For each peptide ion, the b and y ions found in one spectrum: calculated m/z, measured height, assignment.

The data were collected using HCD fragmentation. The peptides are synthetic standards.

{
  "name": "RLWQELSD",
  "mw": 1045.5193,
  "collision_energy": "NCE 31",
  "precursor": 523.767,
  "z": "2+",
  "peakList": [[134.045, 18.0, "y1"], [221.077, 48.0, "y2"], [270.192, 6.0, "b2"], [292.669, 6.0, "b4++"], [357.190, 5.0, "b5++"], [456.272, 14.0, "b3"], [457.248, 4.0, "b7++"], [584.330, 26.0, "b4"], [713.373, 100.0, "b5"], [826.457, 47.0, "b6"], [913.489, 9.0, "b7"]]
}

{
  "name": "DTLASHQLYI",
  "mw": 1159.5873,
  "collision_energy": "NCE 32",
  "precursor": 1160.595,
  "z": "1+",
  "peakList": [[217.082, 3.0, "b2"], [295.165, 4.0, "y2"], [330.166, 8.0, "b3"], [401.203, 8.0, "b4"], [488.235, 8.0, "b5"], [536.308, 2.0, "y4"], [625.294, 36.0, "b6"], [673.367, 16.0, "y5"], [753.353, 100.0, "b7"], [760.399, 6.0, "y6"], [831.436, 3.0, "y7"], [866.437, 51.0, "b8"], [1029.500, 17.0, "b9"], [1045.568, 2.0, "y9"]]
}

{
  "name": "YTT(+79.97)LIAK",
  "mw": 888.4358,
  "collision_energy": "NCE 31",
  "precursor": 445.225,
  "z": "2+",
  "peakList": [[147.113, 57.0, "y1"], [218.150, 100.0, "y2"], [265.118, 27.0, "b2"], [331.234, 55.0, "y3"], [444.318, 41.0, "y4"], [446.132, 10.0, "b3"], [559.216, 5.0, "b4"], [625.332, 5.0, "y5"], [726.380, 22.0, "y6"]]
}

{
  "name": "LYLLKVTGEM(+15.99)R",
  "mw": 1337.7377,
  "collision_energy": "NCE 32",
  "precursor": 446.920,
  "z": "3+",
  "peakList": [[175.119, 6.9, "y1"], [277.155, 72.4, "b2"], [322.154, 17.2, "y2"], [390.239, 12.1, "b3"], [418.718, 65.5, "y7++"], [451.197, 3.4, "y3"], [475.260, 27.6, "y8++"], [508.218, 29.3, "y4"], [531.802, 27.6, "y9++"], [609.266, 96.5, "y5"], [613.334, 24.1, "y10++"], [708.334, 100.0, "y6"], [836.429, 39.6, "y7"], [949.514, 12.1, "y8"]]
}

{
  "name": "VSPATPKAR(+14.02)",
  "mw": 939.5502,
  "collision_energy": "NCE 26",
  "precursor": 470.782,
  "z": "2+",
  "peakList": [[187.108, 6.0, "b2"], [293.687, 3.0, "y5++"], [377.732, 100.0, "y7++"], [421.248, 23.0, "y8++"], [485.319, 12.0, "y4"], [586.367, 5.0, "y5"], [657.404, 4.0, "y6"], [754.457, 15.0, "y7"]]
}

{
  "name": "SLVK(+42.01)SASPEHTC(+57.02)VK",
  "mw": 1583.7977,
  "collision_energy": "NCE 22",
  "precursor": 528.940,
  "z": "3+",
  "peakList": [[147.113, 1.0, "y1"], [201.123, 30.0, "b2"], [300.192, 9.0, "b3"], [435.711, 7.0, "y7++"], [470.297, 7.0, "b4"], [479.227, 7.0, "y8++"], [507.260, 1.0, "y4"], [514.745, 7.0, "y9++"], [557.329, 1.0, "b5"], [558.261, 47.0, "y10++"], [643.314, 80.0, "y11++"], [644.318, 5.0, "y5"], [692.848, 100.0, "y12++"], [870.414, 3.0, "y7"], [957.446, 1.0, "y8"], [1115.515, 2.0, "y10"]]
}

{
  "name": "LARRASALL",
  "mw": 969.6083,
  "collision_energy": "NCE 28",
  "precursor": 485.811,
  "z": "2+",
  "peakList": [[132.102, 12.0, "y1"], [185.128, 2.0, "b2"], [245.186, 7.0, "y2"], [249.169, 2.0, "b4++"], [284.688, 2.0, "b5++"], [328.204, 2.0, "b6++"], [363.722, 6.0, "b7++"], [393.751, 2.0, "y7++"], [420.264, 18.0, "b8++"], [429.269, 100.0, "y8++"], [497.331, 1.0, "b4"], [630.393, 2.0, "y6"]]
}

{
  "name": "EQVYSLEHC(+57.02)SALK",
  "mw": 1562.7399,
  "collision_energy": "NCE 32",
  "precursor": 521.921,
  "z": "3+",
  "peakList": [[147.113, 24.0, "y1"], [258.108, 15.0, "b2"], [260.197, 9.0, "y2"], [331.234, 2.0, "y3"], [358.181, 15.0, "y6++"], [418.266, 7.0, "y4"], [422.703, 8.0, "y7++"], [479.245, 28.0, "y8++"], [522.761, 99.0, "y9++"], [578.297, 19.0, "y5"], [604.292, 100.0, "y10++"], [653.827, 35.0, "y11++"], [715.356, 33.0, "y6"], [844.398, 25.0, "y7"], [957.482, 12.0, "y8"], [1044.514, 22.0, "y9"], [1207.578, 4.0, "y10"]]
}

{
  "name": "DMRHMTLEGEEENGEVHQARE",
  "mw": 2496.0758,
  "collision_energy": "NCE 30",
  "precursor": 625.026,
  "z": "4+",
  "peakList": [[148.060, 16.0, "y1"], [258.112, 2.0, "b6+++"], [270.621, 10.0, "b4++"], [304.162, 9.0, "y2"], [320.662, 24.0, "y5++"], [336.141, 20.0, "b5++"], [370.196, 19.0, "y6++"], [375.199, 28.0, "y3"], [386.665, 100.0, "b6++"], [403.176, 15.0, "b3"], [443.207, 35.0, "b7++"], [463.228, 15.0, "y8++"], [503.257, 54.0, "y4"], [507.728, 58.0, "b8++"], [520.249, 37.0, "y9++"], [536.239, 22.0, "b9++"], [540.235, 60.0, "b4"], [584.771, 26.0, "y10++"], [600.760, 22.0, "b10++"], [640.316, 84.0, "y5"], [649.292, 46.0, "y11++"], [665.282, 14.0, "b11++"], [671.275, 21.0, "b5"], [713.813, 15.0, "y12++"], [729.803, 9.0, "b12++"], [739.385, 35.0, "y6"], [742.324, 100.0, "y13++"], [751.010, 5.0, "y19+++"], [772.323, 32.0, "b6"], [786.825, 4.0, "b13++"], [806.845, 55.0, "y14++"], [815.335, 7.0, "b14++"], [863.387, 17.0, "y15++"], [868.427, 5.0, "y7"], [879.857, 8.0, "b15++"], [885.407, 18.0, "b7"], [913.911, 8.0, "y16++"], [925.449, 21.0, "y8"], [1014.450, 8.0, "b8"], [1039.492, 13.0, "y9"], [1168.534, 6.0, "y10"]]
}